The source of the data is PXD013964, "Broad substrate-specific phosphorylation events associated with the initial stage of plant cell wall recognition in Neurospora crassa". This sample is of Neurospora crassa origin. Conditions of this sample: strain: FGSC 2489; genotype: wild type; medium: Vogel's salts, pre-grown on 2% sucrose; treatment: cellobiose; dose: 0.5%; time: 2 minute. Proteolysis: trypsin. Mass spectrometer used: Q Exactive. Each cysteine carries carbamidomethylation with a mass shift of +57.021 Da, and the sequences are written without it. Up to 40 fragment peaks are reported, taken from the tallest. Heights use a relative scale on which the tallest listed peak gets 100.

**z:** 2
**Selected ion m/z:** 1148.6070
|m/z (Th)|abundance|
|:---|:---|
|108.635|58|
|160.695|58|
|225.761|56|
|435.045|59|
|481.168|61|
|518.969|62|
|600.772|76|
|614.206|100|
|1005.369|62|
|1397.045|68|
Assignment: [Gln->pyro-Glu]-QNGSEDFLADLVAEAILAVLPK
ID confidence: possible
Also possible: none close
Neutral mass: 2295.199 Da
Annotation: b5-H2O at 481.168 | b6 at 614.206